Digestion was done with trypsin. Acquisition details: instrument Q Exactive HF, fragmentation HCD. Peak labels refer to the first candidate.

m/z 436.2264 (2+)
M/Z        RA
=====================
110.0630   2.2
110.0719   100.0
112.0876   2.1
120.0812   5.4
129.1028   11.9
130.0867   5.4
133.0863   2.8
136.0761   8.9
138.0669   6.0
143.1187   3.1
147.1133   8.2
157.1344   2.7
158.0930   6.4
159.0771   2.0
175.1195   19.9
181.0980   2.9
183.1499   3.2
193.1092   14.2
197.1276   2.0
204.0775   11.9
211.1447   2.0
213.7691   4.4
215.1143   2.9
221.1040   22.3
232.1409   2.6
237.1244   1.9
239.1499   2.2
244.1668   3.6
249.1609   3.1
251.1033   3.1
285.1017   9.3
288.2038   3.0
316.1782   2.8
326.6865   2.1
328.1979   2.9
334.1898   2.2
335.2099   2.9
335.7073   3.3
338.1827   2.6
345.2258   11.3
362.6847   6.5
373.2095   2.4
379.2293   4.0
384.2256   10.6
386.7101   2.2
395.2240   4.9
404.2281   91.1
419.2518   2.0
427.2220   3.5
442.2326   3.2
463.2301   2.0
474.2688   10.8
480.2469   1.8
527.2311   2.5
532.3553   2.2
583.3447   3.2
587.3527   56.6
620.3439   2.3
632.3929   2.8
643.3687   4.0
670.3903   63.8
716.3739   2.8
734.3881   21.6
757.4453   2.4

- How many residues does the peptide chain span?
  Its length is 7 residues.

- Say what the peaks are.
  Imm-H 110.0719, precursor-CH4SO 2+ 404.2281, y6-CH4SO 670.3903, y5 587.3527, b2-CH4SO 221.1040, y6 734.3881, y1 175.1195, y3 345.2258, y4 474.2688, b2 285.1017, y1-NH3 158.0930, precursor-H2O 2+ 427.2220, y3-NH3 328.1979, y2-NH3 215.1143, y6-H2O 716.3739, y2 232.1409, b4 527.2311, b3-CH4SO 334.1898, Imm-R-NH3 112.0876, b4-CH4SO 463.2301

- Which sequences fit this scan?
  HM(ox)LELGR, almost certain, 99%

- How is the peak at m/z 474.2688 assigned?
  Ion y4 is the peak at m/z 474.2688: the last 4 residues (ELGR), charge 1+.

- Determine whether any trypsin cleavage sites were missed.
  No.